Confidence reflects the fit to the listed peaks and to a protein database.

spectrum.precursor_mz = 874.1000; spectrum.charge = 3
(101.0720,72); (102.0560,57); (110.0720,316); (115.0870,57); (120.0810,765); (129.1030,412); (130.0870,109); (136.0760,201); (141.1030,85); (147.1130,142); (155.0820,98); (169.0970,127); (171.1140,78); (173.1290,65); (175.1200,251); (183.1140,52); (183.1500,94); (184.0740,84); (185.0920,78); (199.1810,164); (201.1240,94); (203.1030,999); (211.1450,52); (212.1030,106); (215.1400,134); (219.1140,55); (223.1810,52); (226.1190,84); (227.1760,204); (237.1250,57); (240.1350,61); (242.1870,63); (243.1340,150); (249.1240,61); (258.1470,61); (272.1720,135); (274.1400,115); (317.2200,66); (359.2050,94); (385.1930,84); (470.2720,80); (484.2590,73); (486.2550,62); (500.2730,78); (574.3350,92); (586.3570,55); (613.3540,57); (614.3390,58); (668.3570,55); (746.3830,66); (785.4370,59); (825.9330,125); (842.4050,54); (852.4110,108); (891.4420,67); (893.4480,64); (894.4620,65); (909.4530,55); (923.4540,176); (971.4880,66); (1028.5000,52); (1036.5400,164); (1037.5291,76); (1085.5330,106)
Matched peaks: 175.1200: y1+; 574.3350: y6+; 746.3830: y8+; 971.4880: y10+; 486.2550: y10++; 1028.5000: y11+; 1085.5330: y12+; 891.4420: y18++; 201.1240: b2+; 614.3390: b5+; 183.1140: b2-H2O+; 173.1290: a2+; 212.1030: internal GGP; 101.0720: immonium Q; 110.0720: immonium H; 120.0810: immonium F; 136.0760: immonium Y
Candidates, best first:
#1 TVYHIQPS(ph)GLFVIGGPQGDAGLTGR | 75%
#2 TVY(ph)HIQPSGLFVIGGPQGDAGLTGR | 10%
#3 T(ph)VYHIQPSGLFVIGGPQGDAGLTGR | 5%
Positional isomers that this scan does not fully resolve.
From protein: S-adenosylmethionine synthase (eth-1, P48466)
Protein positions: 239-263
Organism: Neurospora crassa
Neutral mass: 2619.278 Da

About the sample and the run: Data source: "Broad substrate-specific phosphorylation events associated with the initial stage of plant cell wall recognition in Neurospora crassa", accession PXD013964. The specimen is from Neurospora crassa. The digest was prepared with trypsin. Tandem mass spectra were obtained on Q Exactive.